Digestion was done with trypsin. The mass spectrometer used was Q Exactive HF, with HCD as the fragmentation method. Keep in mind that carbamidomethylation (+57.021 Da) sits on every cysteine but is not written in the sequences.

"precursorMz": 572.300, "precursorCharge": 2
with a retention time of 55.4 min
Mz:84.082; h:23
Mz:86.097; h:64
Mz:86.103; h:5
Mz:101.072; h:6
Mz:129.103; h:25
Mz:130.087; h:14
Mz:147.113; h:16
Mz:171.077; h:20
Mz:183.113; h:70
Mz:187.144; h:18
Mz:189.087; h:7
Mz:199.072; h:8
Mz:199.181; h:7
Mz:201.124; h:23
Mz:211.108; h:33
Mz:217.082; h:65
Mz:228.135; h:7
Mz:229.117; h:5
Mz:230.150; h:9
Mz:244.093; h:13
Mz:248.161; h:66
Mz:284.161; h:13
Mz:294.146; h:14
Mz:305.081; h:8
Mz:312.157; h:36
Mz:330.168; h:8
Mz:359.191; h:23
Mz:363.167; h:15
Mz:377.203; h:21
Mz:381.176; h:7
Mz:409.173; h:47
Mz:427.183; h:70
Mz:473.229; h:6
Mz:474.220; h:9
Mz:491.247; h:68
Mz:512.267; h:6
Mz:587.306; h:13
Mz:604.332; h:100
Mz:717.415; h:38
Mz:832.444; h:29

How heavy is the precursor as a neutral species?
1142.585 Da, calculated as (m/z − 1.00728) × 2.

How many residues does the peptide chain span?
It contains 10 residues.

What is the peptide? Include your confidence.
(-17.03)-QVTDLLNETK (prob. 99%)

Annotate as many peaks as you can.
imm K-NH3 (84.082) | imm L/I (86.097) | imm Q (101.072) | y1-H2O (129.103) | y1-NH3 (130.087) | y1 (147.113) | a2 (183.113) | int TD-CO (189.087) | int TD-H2O (199.072) | int VT (201.124) | b2 (211.108) | int TD (217.082) | int LN (228.135) | int DL (229.117) | y2-H2O (230.150) | int NE (244.093) | y2 (248.161) | a3 (284.161) | b3-H2O (294.146) | b3 (312.157) | int TDL (330.168) | y3-H2O (359.191) | y3 (377.203) | b4-H2O (409.173) | b4 (427.183) | y4-NH3 (474.220) | y4 (491.247) | y5-NH3 (587.306) | y5 (604.332) | y6 (717.415) | y7 (832.444)

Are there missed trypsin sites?
Missed cleavages: none.